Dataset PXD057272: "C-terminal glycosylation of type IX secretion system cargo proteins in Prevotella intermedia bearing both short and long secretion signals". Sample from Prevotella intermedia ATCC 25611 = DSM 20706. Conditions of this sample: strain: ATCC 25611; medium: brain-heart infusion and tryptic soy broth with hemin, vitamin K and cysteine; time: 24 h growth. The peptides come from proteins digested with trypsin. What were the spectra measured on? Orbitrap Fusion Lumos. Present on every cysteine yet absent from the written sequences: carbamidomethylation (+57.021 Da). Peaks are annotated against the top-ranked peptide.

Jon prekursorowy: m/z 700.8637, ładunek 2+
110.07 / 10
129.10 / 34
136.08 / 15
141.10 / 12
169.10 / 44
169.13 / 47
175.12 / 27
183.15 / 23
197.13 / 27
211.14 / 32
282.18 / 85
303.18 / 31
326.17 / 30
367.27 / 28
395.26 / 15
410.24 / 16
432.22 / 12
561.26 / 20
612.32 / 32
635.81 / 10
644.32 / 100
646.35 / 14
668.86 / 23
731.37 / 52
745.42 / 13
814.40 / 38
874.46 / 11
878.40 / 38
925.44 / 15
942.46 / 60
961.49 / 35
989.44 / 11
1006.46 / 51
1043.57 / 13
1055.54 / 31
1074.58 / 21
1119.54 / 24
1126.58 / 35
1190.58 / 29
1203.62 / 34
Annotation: {"int(PA-CO)": 141.10, "int(PA)": 169.10, "y1": 175.12, "a2": 183.15, "b2": 211.14, "b3": 282.18, "y2": 303.18, "a4": 367.27, "b4": 395.26, "int(PAIQ)": 410.24, "y3": 432.22, "y4": 561.26, "y11-CH4SO(2+)": 612.32, "y11-NH3(2+)": 635.81, "y11(2+)": 644.32, "parent-CH4SO(2+)": 668.86, "y6": 731.37, "y7-CH4SO": 814.40, "y7": 878.40, "y8-CH4SO": 942.46, "y8-NH3": 989.44, "y8": 1006.46, "y9-CH4SO": 1055.54, "y9": 1119.54, "y10-CH4SO": 1126.58, "y10": 1190.58}
Ranking:
- LPAIQM[Oxidation]GIEEQR	0.99
Modifications: oxidation on M6
Chemical formula: C59H101N17O20S
Error: -0.1 ppm
Intensity explained: 73%
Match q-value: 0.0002
Cleavage: one end was not made by the enzyme
Order not shown by the fragments: G7-I8